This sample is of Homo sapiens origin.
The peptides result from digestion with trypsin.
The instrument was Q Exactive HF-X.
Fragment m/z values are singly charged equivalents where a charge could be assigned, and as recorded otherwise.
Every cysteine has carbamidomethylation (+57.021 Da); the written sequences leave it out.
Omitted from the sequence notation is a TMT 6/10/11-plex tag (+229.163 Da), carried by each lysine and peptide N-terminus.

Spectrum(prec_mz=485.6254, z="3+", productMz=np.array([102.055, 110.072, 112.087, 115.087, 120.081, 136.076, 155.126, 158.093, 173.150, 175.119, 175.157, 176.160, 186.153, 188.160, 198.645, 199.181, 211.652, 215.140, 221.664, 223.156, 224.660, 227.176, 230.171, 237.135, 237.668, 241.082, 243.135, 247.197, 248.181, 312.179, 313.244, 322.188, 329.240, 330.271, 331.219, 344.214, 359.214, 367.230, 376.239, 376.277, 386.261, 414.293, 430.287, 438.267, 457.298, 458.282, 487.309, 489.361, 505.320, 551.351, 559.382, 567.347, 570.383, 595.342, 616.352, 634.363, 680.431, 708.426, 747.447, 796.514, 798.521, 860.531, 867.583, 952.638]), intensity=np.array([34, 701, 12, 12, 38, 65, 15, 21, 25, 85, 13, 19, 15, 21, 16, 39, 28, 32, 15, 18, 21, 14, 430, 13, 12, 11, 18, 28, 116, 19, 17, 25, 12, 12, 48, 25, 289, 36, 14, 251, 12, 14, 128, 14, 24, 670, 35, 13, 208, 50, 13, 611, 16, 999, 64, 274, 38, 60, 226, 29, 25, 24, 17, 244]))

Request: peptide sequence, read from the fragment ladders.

The precursor is at m/z 485.6254, its charge is 3+, and its neutral mass is 1453.854 Da.

y series, C-terminal residue first, counted from water plus a proton (19.018):
y1 376.277: +357.259 = K(+229.16)
y2 505.320: +129.043 = E
y3 634.363: +129.043 = E
y4 747.447: +113.084 = L/I
y5 860.531: +113.084 = L/I
Final y -> MH+: 594.33 = an unresolved gap

b series, reading in from the N-terminus, initial value a proton (1.007):
b1 359.214: +358.207 = E with the terminal +229.16
b2 458.282: +99.068 = V
b3 595.342: +137.060 = H
b4 708.426: +113.084 = L/I

Sequence matched: EVHILEEK (theoretical mass 1453.855 Da). The masses do not tell L from I, so that choice is not read from the ladders.

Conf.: almost certain
Annotation:
- y1 +K, 376.277
- y2 +E, 505.320
- y3 +E, 634.363
- y4 +L, 747.447
- y5 +I, 860.531
- b1 +E, 359.214
- b2 +V, 458.282
- b3 +H, 595.342
- b4 +I, 708.426
- y2-H2O, 487.309
- y3-H2O, 616.352
- a1, 331.219
- a2, 430.287
- a3, 567.347
- a4, 680.431
- internal IL-CO, 199.181
- internal LE-CO, 215.140
- internal IL, 227.176
- internal VH, 237.135
- internal LE, 243.135
- immonium E, 102.055
- immonium H, 110.072
- cleaved tag, 230.171